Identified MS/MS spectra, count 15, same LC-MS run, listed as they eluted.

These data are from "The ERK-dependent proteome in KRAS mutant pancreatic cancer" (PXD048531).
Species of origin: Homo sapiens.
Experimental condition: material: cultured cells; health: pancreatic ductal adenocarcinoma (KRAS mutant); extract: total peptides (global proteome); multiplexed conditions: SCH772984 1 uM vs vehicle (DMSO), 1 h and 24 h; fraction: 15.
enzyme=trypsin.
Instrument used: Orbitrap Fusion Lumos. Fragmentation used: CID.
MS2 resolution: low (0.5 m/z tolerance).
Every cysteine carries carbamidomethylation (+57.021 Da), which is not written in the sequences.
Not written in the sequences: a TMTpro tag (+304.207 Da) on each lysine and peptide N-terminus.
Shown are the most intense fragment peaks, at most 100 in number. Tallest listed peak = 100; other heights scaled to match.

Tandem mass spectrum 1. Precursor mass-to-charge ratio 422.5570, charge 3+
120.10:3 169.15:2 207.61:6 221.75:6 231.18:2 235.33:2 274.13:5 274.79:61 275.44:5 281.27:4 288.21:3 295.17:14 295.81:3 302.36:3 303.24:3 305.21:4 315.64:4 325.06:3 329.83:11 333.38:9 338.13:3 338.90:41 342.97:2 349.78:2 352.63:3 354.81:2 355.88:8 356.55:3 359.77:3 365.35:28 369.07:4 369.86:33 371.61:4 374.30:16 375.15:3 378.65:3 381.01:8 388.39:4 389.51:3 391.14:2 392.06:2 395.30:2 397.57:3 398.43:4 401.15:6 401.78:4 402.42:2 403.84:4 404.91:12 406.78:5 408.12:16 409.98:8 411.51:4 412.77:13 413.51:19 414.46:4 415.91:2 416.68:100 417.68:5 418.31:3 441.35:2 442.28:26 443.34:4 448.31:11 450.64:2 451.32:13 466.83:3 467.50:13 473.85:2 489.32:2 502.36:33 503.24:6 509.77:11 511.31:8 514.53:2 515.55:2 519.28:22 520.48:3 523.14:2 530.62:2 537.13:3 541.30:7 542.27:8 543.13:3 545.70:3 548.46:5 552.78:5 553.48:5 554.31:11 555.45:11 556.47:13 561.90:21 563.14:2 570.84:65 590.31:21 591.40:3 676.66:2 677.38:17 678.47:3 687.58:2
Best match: HFSAADASR 95%
Molecular formula: C48[13C]7H85N15[15N]2O17
Intensity explained: 38%
Protein: Ubiquitin-like protein 4A (UBL4A, P11441)
Taxon: Homo sapiens
Interpreted peaks: 333.38 [y3]; 448.31 [y4]; 519.28 [y5]; 590.31 [y6]; 677.38 [y7]; 412.77 [y8^2]; 442.28 [b1]; 295.17 [b2^2]; 374.30 [b4^2]; 409.98 [b5^2]; 467.50 [b6^2]; 365.35 [b4-H2O^2]; 338.90 [b3^2 or y7^2]; 416.68 [precursor-H2O^3]; 120.10 [immonium F]; 443.34 [b1 iso1]; 591.40 [y6 iso1]; 678.47 [y7 iso1]

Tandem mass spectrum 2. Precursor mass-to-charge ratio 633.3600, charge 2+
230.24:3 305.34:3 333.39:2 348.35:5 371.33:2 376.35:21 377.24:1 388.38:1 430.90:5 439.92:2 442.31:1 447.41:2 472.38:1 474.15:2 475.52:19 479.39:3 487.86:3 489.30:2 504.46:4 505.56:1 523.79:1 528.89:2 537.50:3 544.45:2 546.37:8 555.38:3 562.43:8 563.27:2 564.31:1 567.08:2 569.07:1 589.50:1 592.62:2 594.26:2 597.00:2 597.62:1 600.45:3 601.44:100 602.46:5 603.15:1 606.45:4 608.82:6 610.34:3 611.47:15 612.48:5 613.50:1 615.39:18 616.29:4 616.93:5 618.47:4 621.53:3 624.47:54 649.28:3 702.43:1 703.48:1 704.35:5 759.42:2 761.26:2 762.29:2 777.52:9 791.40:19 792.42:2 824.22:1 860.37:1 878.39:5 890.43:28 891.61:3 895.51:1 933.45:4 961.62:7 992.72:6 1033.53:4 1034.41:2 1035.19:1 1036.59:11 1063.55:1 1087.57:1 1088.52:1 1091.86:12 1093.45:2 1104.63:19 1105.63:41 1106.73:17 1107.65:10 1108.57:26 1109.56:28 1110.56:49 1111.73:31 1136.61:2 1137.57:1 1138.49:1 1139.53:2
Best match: AVSSQTNVR 99%
Molecular formula: C46[13C]7H93N15[15N]2O18
Intensity explained: 28%
Protein: Synemin (SYNM, O15061)
Taxon: Homo sapiens
Interpreted peaks: 489.30 [y4]; 704.35 [y6]; 791.40 [y7]; 890.43 [y8]; 376.35 [b1]; 475.52 [b2]; 562.43 [b3]; 777.52 [b5]; 992.72 [b7]; 1091.86 [b8]; 371.33 [y3-NH3]; 600.45 [y5-NH3]; 348.35 [a1]; 624.47 [precursor-H2O^2]; 377.24 [b1 iso1]; 563.27 [b3 iso1]; 792.42 [y7 iso1]; 891.61 [y8 iso1]

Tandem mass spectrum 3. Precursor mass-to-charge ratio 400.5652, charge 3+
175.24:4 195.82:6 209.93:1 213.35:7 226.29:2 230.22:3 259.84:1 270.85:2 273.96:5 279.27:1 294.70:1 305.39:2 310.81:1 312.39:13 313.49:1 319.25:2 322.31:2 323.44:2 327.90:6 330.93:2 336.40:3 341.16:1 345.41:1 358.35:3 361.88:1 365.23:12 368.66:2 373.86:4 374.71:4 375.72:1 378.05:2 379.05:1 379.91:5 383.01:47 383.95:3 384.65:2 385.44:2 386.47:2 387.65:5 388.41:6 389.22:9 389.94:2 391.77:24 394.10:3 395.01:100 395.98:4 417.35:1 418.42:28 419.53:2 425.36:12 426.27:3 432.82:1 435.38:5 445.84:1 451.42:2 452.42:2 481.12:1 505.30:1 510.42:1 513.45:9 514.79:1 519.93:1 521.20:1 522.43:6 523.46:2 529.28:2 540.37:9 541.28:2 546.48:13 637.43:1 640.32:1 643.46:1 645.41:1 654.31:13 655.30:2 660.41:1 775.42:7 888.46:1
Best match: IQNDLHR 99%
Molecular formula: C45[13C]7H87N15[15N]2O15
Intensity explained: 66%
Protein: Volume-regulated anion channel subunit LRRC8B (LRRC8B, Q6P9F7)
Taxon: Homo sapiens
Interpreted peaks: 175.24 [y1]; 312.39 [y2]; 425.36 [y3]; 540.37 [y4]; 270.85 [y4^2]; 654.31 [y5]; 327.90 [y5^2]; 391.77 [y6^2]; 418.42 [b1]; 546.48 [b2]; 775.42 [b4]; 388.41 [b4^2]; 513.45 [b6^2]; 383.01 [y6-H2O^2]; 395.01 [precursor-H2O^3]; 419.53 [b1 iso1]; 426.27 [y3 iso1]; 541.28 [y4 iso1]; 655.30 [y5 iso1]

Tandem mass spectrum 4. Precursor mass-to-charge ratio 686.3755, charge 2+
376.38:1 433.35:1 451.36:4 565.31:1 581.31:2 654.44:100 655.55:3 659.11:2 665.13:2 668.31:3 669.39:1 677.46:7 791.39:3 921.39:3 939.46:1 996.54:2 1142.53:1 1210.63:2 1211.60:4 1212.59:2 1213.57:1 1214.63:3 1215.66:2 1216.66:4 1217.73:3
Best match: AGPEM[+15.9949]DK 90%
Molecular formula: C46[13C]14H100N10[15N]4O19S
Intensity explained: 6%
Protein: CCR4-NOT transcription complex subunit 1 (CNOT1, A5YKK6)
Taxon: Homo sapiens
Interpreted peaks: 451.36 [y1]; 677.46 [precursor-H2O^2]

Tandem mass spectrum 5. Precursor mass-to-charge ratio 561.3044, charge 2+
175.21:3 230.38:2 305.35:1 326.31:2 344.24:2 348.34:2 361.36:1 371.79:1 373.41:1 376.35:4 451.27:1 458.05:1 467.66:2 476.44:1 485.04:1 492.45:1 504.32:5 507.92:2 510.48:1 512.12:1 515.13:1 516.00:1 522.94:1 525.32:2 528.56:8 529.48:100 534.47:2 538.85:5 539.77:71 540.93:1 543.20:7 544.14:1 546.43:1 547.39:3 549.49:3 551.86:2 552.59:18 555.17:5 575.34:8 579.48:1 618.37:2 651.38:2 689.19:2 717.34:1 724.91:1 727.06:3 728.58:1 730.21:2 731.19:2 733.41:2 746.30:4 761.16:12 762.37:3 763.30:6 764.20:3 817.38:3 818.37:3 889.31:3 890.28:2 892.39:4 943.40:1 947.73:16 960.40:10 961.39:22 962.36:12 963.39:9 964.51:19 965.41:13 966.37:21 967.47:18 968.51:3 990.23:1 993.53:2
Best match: AQAWGER 95%
Molecular formula: C43[13C]7H77N13[15N]2O14
Intensity explained: 16%
Protein: Apolipoprotein E (APOE, P02649)
Taxon: Homo sapiens
Interpreted peaks: 175.21 [y1]; 746.30 [y6]; 376.35 [b1]; 504.32 [b2]; 575.34 [b3]; 761.16 [b4]; 947.73 [b6]; 344.24 [y3-NH3]; 733.41 [a4]; 552.59 [precursor-H2O^2]

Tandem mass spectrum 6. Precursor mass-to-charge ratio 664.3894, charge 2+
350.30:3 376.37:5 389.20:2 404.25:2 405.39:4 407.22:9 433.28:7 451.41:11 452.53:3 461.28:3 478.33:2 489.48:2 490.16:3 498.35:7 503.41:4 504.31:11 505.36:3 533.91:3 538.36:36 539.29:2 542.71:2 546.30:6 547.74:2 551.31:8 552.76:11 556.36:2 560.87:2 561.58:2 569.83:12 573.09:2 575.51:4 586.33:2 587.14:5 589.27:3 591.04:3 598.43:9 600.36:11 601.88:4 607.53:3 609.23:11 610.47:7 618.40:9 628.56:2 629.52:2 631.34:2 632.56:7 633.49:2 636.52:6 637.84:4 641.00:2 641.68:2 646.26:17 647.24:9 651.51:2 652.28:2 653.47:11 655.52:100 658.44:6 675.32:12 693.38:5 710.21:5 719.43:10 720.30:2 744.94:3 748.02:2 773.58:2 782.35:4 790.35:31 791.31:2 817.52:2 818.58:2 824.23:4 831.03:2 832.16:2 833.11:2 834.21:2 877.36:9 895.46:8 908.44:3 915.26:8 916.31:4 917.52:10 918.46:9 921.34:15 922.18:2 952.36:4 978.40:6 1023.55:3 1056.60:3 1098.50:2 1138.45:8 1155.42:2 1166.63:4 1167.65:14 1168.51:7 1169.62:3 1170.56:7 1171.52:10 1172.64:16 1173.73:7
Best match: AGIEDSK 85% or AGLEDSK 10%
Mass alone cannot separate the I and L versions.
Molecular formula: C45[13C]14H100N10[15N]4O19
Intensity explained: 36%
Interpreted peaks for the leading candidate: 451.41 [y1]; 538.36 [y2]; 653.47 [y3]; 782.35 [y4]; 895.46 [y5]; 376.37 [b1]; 546.30 [b3]; 675.32 [b4]; 790.35 [b5]; 877.36 [b6]; 405.39 [a2]; 655.52 [precursor-H2O^2]; 452.53 [y1 iso1]; 539.29 [y2 iso1]; 791.31 [b5 iso1]

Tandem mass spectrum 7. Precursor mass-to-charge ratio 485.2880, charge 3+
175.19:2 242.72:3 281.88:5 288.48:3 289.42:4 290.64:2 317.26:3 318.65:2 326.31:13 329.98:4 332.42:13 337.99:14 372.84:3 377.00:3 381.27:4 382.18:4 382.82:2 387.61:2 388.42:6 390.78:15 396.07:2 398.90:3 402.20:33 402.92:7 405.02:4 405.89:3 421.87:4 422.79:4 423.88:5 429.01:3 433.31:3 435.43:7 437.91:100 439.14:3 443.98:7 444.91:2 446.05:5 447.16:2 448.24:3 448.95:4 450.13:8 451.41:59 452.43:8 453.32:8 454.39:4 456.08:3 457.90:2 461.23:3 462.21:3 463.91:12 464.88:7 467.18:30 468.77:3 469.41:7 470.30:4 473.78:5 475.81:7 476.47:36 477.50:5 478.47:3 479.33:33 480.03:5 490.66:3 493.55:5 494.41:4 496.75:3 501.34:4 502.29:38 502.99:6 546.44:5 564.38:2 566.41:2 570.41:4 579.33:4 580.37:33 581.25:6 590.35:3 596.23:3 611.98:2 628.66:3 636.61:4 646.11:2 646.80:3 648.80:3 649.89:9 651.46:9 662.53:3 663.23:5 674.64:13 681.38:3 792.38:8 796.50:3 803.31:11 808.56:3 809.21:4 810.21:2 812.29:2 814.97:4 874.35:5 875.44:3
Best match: QLQEAEK 98%
Molecular formula: C51[13C]14H110N12[15N]4O20
Intensity explained: 48%
Protein: Laminin subunit gamma-1 (LAMC1, P11047)
Taxon: Homo sapiens
Interpreted peaks: 451.41 [y1]; 580.37 [y2]; 651.46 [y3]; 326.31 [y3^2]; 390.78 [y4^2]; 433.31 [b1]; 546.44 [b2]; 674.64 [b3]; 337.99 [b3^2]; 402.20 [b4^2]; 437.91 [b5^2]; 502.29 [b6^2]; 479.33 [precursor-H2O^3]; 452.43 [y1 iso1]; 581.25 [y2 iso1]

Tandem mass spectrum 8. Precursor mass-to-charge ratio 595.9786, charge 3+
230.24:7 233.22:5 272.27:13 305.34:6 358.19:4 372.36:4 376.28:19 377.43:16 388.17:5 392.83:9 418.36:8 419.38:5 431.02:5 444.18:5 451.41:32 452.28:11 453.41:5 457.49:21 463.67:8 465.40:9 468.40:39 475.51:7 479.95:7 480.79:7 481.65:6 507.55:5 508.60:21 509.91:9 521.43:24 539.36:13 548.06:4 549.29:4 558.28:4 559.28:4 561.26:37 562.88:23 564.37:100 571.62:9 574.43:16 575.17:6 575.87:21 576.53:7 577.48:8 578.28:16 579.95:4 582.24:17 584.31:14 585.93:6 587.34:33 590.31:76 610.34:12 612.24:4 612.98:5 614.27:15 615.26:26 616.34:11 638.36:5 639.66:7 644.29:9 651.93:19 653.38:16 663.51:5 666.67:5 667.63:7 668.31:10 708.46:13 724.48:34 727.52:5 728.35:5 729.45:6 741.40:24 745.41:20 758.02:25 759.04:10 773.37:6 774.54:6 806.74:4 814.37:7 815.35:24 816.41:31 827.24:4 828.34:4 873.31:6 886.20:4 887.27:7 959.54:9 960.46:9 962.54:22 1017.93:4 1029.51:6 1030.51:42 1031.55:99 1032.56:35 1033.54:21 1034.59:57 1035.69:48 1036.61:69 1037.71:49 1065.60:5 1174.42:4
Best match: LGHGDEQTCLVPR 99%
Molecular formula: C69[13C]7H125N21[15N]2O24S
Intensity explained: 18%
Protein: Inhibitor of Bruton tyrosine kinase (IBTK, Q9P2D0)
Taxon: Homo sapiens
Interpreted peaks: 272.27 [y2]; 644.29 [y5]; 745.41 [y6]; 1174.42 [y10]; 418.36 [b1]; 475.51 [b2]; 612.24 [b3]; 392.83 [b5^2]; 457.49 [b6^2]; 521.43 [b7^2]; 651.93 [b9^2]; 708.46 [b10^2]; 758.02 [b11^2]; 562.88 [b8-H2O^2]; 584.31 [a3]; 590.31 [precursor-H2O^3]

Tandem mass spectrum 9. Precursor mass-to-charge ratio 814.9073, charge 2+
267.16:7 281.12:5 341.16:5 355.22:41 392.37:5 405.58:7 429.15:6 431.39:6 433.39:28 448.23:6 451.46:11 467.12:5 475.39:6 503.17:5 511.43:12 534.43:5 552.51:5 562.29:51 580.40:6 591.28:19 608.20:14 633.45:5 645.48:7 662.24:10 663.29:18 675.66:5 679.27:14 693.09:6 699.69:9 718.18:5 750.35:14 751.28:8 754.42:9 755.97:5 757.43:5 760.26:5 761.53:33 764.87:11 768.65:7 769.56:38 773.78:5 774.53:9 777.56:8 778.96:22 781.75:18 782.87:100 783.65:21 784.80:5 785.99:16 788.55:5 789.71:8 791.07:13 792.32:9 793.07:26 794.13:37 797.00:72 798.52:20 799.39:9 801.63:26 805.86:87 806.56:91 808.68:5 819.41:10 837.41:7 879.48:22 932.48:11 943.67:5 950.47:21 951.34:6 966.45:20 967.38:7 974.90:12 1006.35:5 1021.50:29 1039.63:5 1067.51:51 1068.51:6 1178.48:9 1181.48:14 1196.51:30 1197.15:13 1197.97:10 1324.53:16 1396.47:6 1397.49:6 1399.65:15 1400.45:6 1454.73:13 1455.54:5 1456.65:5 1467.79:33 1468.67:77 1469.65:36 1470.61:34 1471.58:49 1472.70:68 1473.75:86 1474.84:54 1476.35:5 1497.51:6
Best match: QETSSLACCLR 99%
Molecular formula: C59[13C]7H114N18[15N]2O23S2
Intensity explained: 29%
Protein: Brefeldin A-inhibited guanine nucleotide-exchange protein 2 (ARFGEF2, Q9Y6D5)
Taxon: Homo sapiens
Interpreted peaks: 448.23 [y3]; 608.20 [y4]; 679.27 [y5]; 879.48 [y7]; 966.45 [y8]; 1067.51 [y9]; 1196.51 [y10]; 433.39 [b1]; 562.29 [b2]; 663.29 [b3]; 750.35 [b4]; 837.41 [b5]; 950.47 [b6]; 1021.50 [b7]; 1181.48 [b8]; 1454.73 [b10]; 591.28 [y4-NH3]; 662.24 [y5-NH3]; 1178.48 [y10-H2O]; 645.48 [b3-H2O]; 819.41 [b5-H2O]; 932.48 [b6-H2O]; 1324.53 [b9-NH3]; 805.86 [precursor-H2O^2]; 751.28 [b4 iso1]; 951.34 [b6 iso1]; 967.38 [y8 iso1]; 1068.51 [y9 iso1]; 1455.54 [b10 iso1]

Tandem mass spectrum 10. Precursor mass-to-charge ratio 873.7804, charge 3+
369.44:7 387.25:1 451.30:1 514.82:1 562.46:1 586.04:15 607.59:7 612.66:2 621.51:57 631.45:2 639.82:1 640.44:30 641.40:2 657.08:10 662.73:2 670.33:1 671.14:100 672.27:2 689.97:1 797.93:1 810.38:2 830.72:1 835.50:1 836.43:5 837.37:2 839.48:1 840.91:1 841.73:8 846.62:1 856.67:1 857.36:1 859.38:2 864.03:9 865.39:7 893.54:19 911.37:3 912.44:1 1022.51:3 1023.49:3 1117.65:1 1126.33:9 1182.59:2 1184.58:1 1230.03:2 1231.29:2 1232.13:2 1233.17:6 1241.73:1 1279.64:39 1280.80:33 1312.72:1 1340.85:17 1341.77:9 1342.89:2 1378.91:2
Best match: RPGGSSPLNAVPCEGPPGSEPPR 90%
Molecular formula: C105[13C]7H180N32[15N]2O36S
Intensity explained: 80%
Protein: Protein PRRC2A (PRRC2A, P48634)
Taxon: Homo sapiens
Interpreted peaks: 369.44 [y3]; 836.43 [y8]; 893.54 [y9]; 1022.51 [y10]; 1182.59 [y11]; 1279.64 [y12]; 640.44 [y12^2]; 586.04 [b9^2]; 621.51 [b10^2]; 1340.85 [b11]; 671.14 [b11^2]; 864.03 [b14^2]; 1126.33 [b20^2]; 631.45 [y12-H2O^2]; 837.37 [y8 iso1]; 1280.80 [y12 iso1]; 1341.77 [b11 iso1]

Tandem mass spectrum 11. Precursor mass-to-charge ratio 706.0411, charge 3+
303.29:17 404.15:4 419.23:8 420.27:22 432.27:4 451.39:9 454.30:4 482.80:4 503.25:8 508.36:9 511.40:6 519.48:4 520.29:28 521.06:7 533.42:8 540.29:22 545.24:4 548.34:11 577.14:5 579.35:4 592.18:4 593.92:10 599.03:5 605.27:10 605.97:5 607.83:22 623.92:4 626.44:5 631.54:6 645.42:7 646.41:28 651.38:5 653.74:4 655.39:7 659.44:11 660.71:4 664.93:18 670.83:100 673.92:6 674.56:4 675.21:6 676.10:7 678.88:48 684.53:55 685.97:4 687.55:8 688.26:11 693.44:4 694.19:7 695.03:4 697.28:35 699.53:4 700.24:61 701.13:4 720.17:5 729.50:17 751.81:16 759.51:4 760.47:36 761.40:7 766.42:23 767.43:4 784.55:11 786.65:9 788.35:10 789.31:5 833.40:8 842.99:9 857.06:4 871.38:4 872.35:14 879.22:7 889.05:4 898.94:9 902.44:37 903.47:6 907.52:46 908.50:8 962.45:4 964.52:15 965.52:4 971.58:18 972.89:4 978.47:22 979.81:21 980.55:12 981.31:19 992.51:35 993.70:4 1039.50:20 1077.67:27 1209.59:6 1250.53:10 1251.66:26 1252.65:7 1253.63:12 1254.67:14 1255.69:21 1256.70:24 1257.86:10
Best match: VVQEFGLHNENLEQR 99%
Molecular formula: C86[13C]7H147N25[15N]2O29
Intensity explained: 38%
Protein: Terminal uridylyltransferase 7 (TUT7, Q5VYS8)
Taxon: Homo sapiens
Interpreted peaks: 303.29 [y2]; 432.27 [y3]; 545.24 [y4]; 659.44 [y5]; 788.35 [y6]; 902.44 [y7]; 1039.50 [y8]; 520.29 [y8^2]; 1209.59 [y10]; 605.27 [y10^2]; 678.88 [y11^2]; 857.06 [y14^2]; 503.25 [b2]; 631.54 [b3]; 760.47 [b4]; 964.52 [b6]; 1077.67 [b7]; 607.83 [b8^2]; 664.93 [b9^2]; 729.50 [b10^2]; 786.65 [b11^2]; 842.99 [b12^2]; 971.58 [b14^2]; 907.52 [b5 or b13^2]; 700.24 [precursor-H2O^3]; 761.40 [b4 iso1]; 789.31 [y6 iso1]; 903.47 [y7 iso1]; 965.52 [b6 iso1]

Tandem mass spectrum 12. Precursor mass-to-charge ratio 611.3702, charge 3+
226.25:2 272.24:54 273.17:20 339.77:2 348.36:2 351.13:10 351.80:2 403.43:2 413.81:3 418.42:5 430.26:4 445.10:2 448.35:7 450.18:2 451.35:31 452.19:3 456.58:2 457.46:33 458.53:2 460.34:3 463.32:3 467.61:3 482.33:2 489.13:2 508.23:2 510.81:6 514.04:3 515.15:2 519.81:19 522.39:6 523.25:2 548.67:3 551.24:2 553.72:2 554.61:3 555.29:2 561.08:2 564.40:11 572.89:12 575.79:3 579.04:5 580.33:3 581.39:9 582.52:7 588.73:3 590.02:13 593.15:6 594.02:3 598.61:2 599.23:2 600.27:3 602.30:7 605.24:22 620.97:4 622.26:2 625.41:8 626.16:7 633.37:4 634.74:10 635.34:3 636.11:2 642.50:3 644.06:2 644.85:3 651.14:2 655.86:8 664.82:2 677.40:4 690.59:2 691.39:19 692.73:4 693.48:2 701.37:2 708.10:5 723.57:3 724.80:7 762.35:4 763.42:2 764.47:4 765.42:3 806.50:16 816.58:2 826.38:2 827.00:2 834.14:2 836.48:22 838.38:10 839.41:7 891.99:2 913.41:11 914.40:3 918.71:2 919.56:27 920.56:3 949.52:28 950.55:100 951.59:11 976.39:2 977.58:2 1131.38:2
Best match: IYPQIPDHLK 99%
Molecular formula: C74[13C]14H140N16[15N]4O21
Intensity explained: 26%
Protein: Squalene monooxygenase (SQLE, Q14534)
Taxon: Homo sapiens
Interpreted peaks: 451.35 [y1]; 564.40 [y2]; 351.13 [y3^2]; 913.41 [y5]; 457.46 [y5^2]; 708.10 [y9^2]; 581.39 [b2]; 806.50 [b4]; 919.56 [b5]; 460.34 [b5^2]; 634.74 [b8^2]; 691.39 [b9^2]; 452.19 [y1 iso1]; 914.40 [y5 iso1]; 920.56 [b5 iso1]

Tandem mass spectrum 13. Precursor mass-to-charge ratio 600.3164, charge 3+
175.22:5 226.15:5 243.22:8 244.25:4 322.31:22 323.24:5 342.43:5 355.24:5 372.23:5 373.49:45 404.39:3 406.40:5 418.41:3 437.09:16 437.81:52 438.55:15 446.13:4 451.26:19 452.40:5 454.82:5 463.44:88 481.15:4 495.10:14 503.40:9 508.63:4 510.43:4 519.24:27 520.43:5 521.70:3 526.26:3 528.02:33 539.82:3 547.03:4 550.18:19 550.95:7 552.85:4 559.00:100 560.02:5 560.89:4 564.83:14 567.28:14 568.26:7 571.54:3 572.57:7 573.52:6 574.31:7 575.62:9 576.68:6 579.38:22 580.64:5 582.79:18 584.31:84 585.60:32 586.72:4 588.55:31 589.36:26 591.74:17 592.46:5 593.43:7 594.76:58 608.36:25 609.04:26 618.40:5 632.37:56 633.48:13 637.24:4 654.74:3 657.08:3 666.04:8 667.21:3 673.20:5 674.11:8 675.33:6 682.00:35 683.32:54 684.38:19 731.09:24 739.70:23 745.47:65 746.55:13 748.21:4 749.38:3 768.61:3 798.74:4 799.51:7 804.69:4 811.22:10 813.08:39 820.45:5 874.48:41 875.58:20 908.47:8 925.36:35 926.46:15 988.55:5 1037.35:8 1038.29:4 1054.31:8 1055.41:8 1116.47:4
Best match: VDIIENQVM[+15.9949]DFR 99%
Molecular formula: C72[13C]7H128N18[15N]2O25S
Intensity explained: 54%
Protein: Glutathione S-transferase Mu 3 (GSTM3, P21266)
Taxon: Homo sapiens
Interpreted peaks: 175.22 [y1]; 322.31 [y2]; 437.09 [y3]; 683.32 [y5]; 811.22 [y6]; 925.36 [y7]; 463.44 [y7^2]; 1054.31 [y8]; 528.02 [y8^2]; 404.39 [b1]; 632.37 [b3]; 745.47 [b4]; 874.48 [b5]; 988.55 [b6]; 495.10 [b6^2]; 559.00 [b7^2]; 608.36 [b8^2]; 682.00 [b9^2]; 739.70 [b10^2]; 813.08 [b11^2]; 567.28 [y4-NH3]; 584.31 [y4 or y9^2]; 633.48 [b3 iso1]; 684.38 [y5 iso1]; 746.55 [b4 iso1]; 875.58 [b5 iso1]; 926.46 [y7 iso1]

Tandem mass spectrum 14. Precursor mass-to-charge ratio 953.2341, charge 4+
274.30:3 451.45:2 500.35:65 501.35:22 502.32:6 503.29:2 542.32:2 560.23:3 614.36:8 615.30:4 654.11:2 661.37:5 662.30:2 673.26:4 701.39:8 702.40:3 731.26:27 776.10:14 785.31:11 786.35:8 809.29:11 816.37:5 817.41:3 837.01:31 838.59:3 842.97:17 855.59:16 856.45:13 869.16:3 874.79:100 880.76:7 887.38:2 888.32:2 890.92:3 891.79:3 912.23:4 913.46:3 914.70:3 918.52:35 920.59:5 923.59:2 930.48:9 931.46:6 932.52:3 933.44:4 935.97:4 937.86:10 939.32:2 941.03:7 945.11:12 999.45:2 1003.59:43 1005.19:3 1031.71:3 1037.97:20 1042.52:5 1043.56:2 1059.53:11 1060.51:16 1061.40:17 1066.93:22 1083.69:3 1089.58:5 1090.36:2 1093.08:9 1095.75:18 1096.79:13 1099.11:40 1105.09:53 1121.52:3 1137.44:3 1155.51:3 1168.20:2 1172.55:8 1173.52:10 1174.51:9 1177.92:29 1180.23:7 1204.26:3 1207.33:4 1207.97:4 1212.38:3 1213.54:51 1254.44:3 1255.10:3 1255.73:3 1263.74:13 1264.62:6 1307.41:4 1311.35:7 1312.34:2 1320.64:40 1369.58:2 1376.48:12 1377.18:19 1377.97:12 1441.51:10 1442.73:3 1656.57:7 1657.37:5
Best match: LQDPKDDECPVVNAYATLIENDSNPEVR 90%
Molecular formula: C151[13C]14H263N39[15N]4O57S
Intensity explained: 21%
Protein: Condensin complex subunit 3 (NCAPG, Q9BPX3)
Taxon: Homo sapiens
Interpreted peaks: 274.30 [y2]; 500.35 [y4]; 614.36 [y5]; 701.39 [y6]; 816.37 [y7]; 930.48 [y8]; 1059.53 [y9]; 1172.55 [y10]; 661.37 [b3]; 855.59 [b9^2]; 1060.51 [b13^2]; 1095.75 [b14^2]; 1376.48 [b19^2]; 1155.51 [y10-NH3]; 501.35 [y4 iso1]; 615.30 [y5 iso1]; 662.30 [b3 iso1]; 702.40 [y6 iso1]; 817.41 [y7 iso1]; 931.46 [y8 iso1]

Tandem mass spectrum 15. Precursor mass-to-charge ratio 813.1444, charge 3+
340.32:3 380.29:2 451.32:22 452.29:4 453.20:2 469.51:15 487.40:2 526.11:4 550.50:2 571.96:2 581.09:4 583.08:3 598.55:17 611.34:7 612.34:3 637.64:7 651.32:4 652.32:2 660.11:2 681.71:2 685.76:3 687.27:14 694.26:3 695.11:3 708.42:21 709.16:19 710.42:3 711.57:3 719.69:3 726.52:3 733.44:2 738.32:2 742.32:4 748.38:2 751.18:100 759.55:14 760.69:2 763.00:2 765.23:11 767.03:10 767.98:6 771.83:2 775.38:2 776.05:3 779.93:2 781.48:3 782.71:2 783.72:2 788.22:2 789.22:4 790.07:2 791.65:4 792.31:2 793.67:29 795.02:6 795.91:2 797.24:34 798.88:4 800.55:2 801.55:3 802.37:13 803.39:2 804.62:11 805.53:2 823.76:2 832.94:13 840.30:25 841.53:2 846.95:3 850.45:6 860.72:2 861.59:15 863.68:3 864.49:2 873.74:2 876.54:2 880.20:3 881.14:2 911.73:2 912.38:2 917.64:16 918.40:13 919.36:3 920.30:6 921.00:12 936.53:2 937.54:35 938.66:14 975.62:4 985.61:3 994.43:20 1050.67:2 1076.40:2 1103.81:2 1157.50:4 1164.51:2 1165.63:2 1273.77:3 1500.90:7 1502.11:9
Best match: ELVLNTEGINLPELFK 99%
Molecular formula: C100[13C]14H187N21[15N]4O32
Intensity explained: 41%
Protein: DNA-directed RNA polymerase I subunit RPA1 (POLR1A, O95602)
Taxon: Homo sapiens
Interpreted peaks: 451.32 [y1]; 598.55 [y2]; 711.57 [y3]; 937.54 [y5]; 469.51 [y5^2]; 840.30 [y12^2]; 759.55 [b4]; 1273.77 [b9]; 1500.90 [b11]; 751.18 [b11^2]; 921.00 [b14^2]; 994.43 [b15^2 or y15-NH3^2]; 452.29 [y1 iso1]; 760.69 [b4 iso1]; 938.66 [y5 iso1]